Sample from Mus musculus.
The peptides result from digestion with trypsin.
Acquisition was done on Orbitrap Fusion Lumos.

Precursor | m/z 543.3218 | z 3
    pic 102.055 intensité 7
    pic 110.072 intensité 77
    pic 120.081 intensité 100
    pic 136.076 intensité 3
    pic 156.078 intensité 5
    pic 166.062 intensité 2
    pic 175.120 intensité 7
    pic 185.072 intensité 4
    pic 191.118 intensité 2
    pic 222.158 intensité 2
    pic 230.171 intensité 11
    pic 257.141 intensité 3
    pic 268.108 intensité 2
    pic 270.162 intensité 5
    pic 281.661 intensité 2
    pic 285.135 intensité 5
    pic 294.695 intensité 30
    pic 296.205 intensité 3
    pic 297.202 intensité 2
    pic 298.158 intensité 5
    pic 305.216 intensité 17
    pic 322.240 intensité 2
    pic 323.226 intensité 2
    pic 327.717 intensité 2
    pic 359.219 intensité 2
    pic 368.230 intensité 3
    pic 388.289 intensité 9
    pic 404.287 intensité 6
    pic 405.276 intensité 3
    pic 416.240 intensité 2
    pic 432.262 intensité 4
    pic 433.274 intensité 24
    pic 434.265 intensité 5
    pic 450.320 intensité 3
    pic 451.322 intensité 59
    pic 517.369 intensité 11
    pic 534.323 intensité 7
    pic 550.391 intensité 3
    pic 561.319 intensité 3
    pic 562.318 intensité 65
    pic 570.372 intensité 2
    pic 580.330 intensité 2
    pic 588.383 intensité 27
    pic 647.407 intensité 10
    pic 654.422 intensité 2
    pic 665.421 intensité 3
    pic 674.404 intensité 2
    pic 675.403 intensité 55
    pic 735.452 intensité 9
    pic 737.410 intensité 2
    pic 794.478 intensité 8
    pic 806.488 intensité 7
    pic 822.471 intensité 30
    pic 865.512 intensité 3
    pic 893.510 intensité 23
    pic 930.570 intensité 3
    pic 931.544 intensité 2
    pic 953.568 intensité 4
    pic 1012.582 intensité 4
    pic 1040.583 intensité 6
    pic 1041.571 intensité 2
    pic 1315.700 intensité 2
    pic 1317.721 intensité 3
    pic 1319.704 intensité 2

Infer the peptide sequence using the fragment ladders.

Neutral mass 1626.944 Da (precursor m/z 543.3218, 3+).

y ladder from the C-terminus, baseline water + proton = 19.018:
y1 451.322: +432.304 = K(+304.21)
y2 588.383: +137.061 = H
y3 735.452: +147.069 = F
y4 806.488: +71.036 = A
Last y ion to MH+: 821.46 = an unread stretch

In the b series, reading runs from the N-terminus and begins at a proton (1.007):
b1 433.274: +432.267 = Q with the terminal +304.21
b2 562.318: +129.044 = E
b3 675.403: +113.085 = L/I
b4 822.471: +147.068 = F
b5 893.510: +71.039 = A
b6 1040.583: +147.073 = F
Remaining mass between the last b ion and MH+ - H2O: 569.36 = maybe H + K(+304.21); order not shown

The spectrum is assigned to (tmtpro)-QELFAFHK(tmtpro), calculated mass 1626.938 Da. These steps cannot tell L from I.

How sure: almost certain
Marked peaks: 120.081: imm F, 110.072: imm H, 562.318: b2, 451.322: y1, 675.403: b3, 822.471: b4, 294.695: y2^2+, 588.383: y2, 433.274: b1, 893.510: b5, 305.216: intact tag, 647.407: a3, 735.452: y3, 794.478: a4, 534.323: a2, 102.055: imm E, 806.488: y4, 1040.583: b6, 285.135: internal FH, 1012.582: a6, 865.512: a5, 368.230: y3^2+, 405.276: a1, 257.141: internal FH-CO, 570.372: y2-H2O